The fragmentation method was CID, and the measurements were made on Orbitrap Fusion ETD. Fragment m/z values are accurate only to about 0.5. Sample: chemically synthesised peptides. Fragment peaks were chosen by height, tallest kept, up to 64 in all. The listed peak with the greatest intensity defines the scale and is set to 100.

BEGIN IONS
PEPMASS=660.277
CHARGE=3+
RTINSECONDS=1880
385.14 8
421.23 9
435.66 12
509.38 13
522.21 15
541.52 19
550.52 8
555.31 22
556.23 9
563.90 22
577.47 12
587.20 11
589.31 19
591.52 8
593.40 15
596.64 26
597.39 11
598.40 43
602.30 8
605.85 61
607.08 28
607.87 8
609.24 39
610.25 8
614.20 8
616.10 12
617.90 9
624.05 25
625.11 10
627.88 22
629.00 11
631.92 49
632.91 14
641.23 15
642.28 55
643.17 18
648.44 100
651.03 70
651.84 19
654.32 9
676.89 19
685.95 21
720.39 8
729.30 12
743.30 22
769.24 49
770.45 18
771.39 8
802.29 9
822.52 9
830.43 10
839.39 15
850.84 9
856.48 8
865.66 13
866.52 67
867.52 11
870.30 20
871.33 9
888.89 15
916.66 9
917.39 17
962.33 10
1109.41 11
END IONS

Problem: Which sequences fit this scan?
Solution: DSVYHLSC(+57.02)FTC(+57.02)STC(+57.02)NK (confidence 99%)

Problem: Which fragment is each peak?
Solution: y6++ 385.14, y3 421.23, y8++ 509.38, y4 522.21, b9++ 555.31, y9++ 589.31, b5 602.30, b10++ 605.85, y5 609.24, y5 iso1 610.25, b11++ 685.95, b12++ 729.30, y6 769.24, b7 802.29, y13++ 839.39, y7 870.30, y7 iso1 871.33, y14++ 888.89, b8 962.33, b9 1109.41

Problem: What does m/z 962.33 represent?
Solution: For m/z 962.33, the assignment is b8: the first 8 residues (DSVYHLSC), charge 1+.

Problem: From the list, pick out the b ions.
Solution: b5, b7, b8, b9, b10, b11 and b12.

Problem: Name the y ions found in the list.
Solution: y3, y4, y5, y6, y7, y8, y9, y13 and y14.